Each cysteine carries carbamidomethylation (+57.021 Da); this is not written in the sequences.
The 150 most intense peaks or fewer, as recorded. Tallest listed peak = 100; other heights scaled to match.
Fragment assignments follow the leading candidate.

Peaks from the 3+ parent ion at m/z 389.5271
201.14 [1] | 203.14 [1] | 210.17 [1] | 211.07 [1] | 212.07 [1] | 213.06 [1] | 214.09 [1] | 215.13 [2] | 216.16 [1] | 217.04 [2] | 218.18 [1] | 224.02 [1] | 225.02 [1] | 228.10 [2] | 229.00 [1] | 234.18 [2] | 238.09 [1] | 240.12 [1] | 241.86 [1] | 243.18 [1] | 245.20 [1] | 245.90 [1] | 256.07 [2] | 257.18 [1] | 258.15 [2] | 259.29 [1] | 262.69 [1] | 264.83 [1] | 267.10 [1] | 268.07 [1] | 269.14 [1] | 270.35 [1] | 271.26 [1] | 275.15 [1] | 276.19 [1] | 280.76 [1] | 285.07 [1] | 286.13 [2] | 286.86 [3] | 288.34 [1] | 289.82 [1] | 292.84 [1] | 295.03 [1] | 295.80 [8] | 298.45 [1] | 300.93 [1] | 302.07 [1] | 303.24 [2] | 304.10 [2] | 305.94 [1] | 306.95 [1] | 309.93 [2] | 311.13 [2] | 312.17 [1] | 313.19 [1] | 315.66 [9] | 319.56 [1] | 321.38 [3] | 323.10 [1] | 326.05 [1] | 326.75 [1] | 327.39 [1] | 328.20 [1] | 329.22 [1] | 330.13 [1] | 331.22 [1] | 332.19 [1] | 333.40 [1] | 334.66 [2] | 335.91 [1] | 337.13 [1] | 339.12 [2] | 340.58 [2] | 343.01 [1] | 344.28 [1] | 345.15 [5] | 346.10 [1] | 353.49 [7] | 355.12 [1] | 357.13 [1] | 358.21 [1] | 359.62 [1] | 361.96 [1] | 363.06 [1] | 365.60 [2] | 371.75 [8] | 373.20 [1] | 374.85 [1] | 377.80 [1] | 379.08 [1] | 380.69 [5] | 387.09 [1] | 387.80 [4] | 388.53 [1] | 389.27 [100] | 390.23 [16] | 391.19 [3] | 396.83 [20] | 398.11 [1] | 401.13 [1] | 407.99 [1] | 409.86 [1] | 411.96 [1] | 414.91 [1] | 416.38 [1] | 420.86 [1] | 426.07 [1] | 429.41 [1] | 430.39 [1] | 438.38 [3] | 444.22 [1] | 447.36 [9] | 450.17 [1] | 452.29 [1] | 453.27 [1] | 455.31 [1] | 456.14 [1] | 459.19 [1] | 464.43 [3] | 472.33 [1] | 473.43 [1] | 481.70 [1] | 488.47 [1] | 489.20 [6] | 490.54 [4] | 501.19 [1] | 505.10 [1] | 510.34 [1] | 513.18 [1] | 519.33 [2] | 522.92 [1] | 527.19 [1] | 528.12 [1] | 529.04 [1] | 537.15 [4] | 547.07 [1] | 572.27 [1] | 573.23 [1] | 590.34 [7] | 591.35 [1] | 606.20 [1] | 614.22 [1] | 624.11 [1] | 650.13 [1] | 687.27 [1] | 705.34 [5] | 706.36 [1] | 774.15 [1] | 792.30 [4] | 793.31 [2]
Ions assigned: y7²⁺ = 396.83, y8²⁺ = 447.36, y5²⁺ = 295.80, y5 = 590.34, y6²⁺ = 353.49, y4 = 489.20, y6 = 705.34, y7 = 792.30, y8-H2O²⁺ = 438.38, y2-NH3 = 286.13, y2 = 303.24, b3-H2O = 256.07, y10²⁺ = 519.33, y7 13C = 793.31, y5 13C = 591.35, y6 13C = 706.36
ID: EGSTSDTVSKR
Confidence: firm
Molecular formula: C45H79N15O21; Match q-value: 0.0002; Source protein: Swarming motility protein SwrC (swrC, O31501); Location: 818-828; Species: Bacillus subtilis

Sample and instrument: The sample material stems from Bacillus subtilis subsp. subtilis NCIB 3610 = ATCC 6051 = DSM 10. The sample: strain: NCIB 3610; material: pellicle biofilm cells; time: 32 h. Digested with trypsin. Note that fragmentation was by HCD. Low-resolution MS/MS; allow 0.5 m/z on fragment masses.